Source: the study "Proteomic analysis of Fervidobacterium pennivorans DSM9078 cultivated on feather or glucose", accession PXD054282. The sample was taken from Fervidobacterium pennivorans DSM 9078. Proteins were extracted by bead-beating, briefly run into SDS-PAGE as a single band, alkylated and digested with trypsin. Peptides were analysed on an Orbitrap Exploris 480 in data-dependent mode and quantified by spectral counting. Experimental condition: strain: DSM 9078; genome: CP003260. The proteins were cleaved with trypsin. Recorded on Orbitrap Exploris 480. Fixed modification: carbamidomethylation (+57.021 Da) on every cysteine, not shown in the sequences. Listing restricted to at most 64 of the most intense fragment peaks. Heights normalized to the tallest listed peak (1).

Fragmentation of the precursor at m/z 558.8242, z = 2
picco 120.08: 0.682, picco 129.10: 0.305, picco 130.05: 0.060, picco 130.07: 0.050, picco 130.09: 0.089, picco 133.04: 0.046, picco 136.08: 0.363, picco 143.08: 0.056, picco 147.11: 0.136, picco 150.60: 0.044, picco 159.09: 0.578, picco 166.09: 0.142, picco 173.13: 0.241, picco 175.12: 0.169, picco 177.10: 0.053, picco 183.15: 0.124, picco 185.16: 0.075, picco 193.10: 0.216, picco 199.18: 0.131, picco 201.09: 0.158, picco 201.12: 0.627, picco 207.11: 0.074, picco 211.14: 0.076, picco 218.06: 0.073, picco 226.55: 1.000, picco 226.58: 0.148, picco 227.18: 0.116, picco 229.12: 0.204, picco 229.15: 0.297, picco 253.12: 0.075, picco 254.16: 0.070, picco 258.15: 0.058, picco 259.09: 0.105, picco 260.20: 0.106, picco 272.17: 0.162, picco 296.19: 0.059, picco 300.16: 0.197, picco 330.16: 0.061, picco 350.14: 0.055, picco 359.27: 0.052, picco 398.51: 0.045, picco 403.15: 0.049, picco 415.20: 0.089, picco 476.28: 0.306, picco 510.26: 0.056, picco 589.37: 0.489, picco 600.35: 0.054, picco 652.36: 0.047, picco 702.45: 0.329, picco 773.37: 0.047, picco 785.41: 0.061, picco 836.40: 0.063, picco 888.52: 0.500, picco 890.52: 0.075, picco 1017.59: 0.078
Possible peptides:
1) VEWLLSLTR (99%)
Mods: none; Molecular formula: C52H85N13O14; Matched intensity: 34%; Bond coverage: 5 of 8; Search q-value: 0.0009; From protein: Spermidine/putrescine import ATP-binding protein PotA (potA, H9U9X7); Position in protein: 116-124; Observed mass: 1115.634 Da; Stretches of unproven order: V1-E2, S6-T8
Identified fragments: [(159.09, "imm. W"), (175.12, "y(1)"), (201.12, "a(2)"), (229.12, "b(2)"), (415.20, "b(3)"), (476.28, "y(4)"), (589.37, "y(5)"), (702.45, "y(6)"), (888.52, "y(7)")]